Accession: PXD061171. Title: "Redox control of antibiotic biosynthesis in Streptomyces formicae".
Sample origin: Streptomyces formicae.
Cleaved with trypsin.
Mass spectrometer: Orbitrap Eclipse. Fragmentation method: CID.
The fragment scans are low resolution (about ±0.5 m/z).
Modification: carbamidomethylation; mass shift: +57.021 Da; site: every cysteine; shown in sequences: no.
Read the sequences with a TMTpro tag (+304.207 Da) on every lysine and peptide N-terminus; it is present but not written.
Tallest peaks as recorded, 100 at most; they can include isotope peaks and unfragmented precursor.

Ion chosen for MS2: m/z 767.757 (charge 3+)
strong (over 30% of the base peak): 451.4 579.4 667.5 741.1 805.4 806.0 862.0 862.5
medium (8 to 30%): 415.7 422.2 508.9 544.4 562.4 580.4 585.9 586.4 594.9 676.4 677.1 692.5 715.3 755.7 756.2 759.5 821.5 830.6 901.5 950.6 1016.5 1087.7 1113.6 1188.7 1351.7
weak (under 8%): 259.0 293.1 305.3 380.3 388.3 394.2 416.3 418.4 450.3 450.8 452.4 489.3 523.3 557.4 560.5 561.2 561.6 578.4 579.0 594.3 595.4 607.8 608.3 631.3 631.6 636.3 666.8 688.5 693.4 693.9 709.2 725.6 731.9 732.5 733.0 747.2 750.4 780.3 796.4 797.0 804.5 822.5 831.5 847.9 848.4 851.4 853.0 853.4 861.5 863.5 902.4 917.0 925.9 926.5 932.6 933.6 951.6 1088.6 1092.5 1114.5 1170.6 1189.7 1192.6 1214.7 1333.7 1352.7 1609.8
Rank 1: LAAAGAAADATYEEIQK [0.99]
Mods: only the fixed ones
Calculated mass: 2300.2509 Da
Share of listed intensity explained: 76%
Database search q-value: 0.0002
Taxon: Streptomyces formicae
Stretches of unproven order: A4-G5
Annotated peaks:
b_12-H2O²⁺	667.5
y_2	579.4
y_1	451.4
b_15²⁺	862.0
b_14²⁺	805.4
b_13²⁺	741.1
y_3	692.5
y_5	950.6
b_11-H2O²⁺	585.9
b_11²⁺	594.9
b_10	1087.7
b_11	1188.7
y_4	821.5
y_2-NH3	562.4
b_10²⁺	544.4
y_2 iso1	580.4
b_8	901.5
b_12²⁺	676.4
b_7²⁺	415.7
b_7	830.6
b_12	1351.7
b_6	759.5
y_6	1113.6
b_9	1016.5
b_9²⁺	508.9
b_13-H2O²⁺	731.9
b_11 iso1	1189.7
b_3	560.5
y_5 iso1	951.6
b_14-H2O²⁺	796.4
b_15-H2O²⁺	853.0
y_4 iso1	822.5
y_1 iso1	452.4
b_10 iso1	1088.6
b_16²⁺	925.9
b_5	688.5
b_12 iso1	1352.7
b_1	418.4
y_4-NH3	804.5
y_7	1214.7
b_2	489.3
b_8 iso1	902.4
y_3 iso1	693.4
y_5-H2O	932.6
b_11-H2O	1170.6
b_14	1609.8
b_12-H2O	1333.7
y_6 iso1	1114.5
b_7 iso1	831.5